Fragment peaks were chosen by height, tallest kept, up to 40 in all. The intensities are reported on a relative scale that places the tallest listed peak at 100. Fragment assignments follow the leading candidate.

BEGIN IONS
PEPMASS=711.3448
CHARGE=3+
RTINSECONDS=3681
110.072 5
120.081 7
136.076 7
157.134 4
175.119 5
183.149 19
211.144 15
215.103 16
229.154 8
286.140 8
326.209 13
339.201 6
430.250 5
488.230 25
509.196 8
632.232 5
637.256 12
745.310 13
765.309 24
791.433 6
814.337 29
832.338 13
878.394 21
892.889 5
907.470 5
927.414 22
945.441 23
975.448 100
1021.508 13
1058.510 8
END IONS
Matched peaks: 175.119 -> y1 +R | 509.196 -> y3 +C(pam)C(cam) | 637.256 -> y4 +Q | 765.309 -> y5 +Q | 878.394 -> y6 +L | 975.448 -> y7 +P | 488.230 -> y7++ | 632.232 -> b5 | 745.310 -> b6 +L | 832.338 -> b7 +S | 945.441 -> b8 +I | 1058.510 -> b9 +L | 814.337 -> b7-H2O | 927.414 -> b8-H2O | 183.149 -> internal PL-CO | 211.144 -> internal PL | 339.201 -> internal PLQ | 110.072 -> H immonium | 136.076 -> Y immonium
Best candidate: YSHDELSILVPLQQC(pam)C(cam)R, high, 90%
Modifications: propionamide on C15 and carbamidomethylation on C16
Formula: C91H146N26O29S2
Theoretical neutral mass: 2131.0190 Da
Precursor error: -3.0 ppm
Explained intensity: 80%
Bonds covered: 11 of 16
Source protein: Extracellular serine/threonine protein kinase FAM20C (FAM20C, Q8IXL6)
Location: 486-502
Organism: Homo sapiens
Stretches of unproven order: Y1-E5, C15-C16

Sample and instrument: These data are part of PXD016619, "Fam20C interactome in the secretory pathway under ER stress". Organism of origin: Homo sapiens. Cleavage enzyme: trypsin. Spectra from Q Exactive, fragmentation method HCD.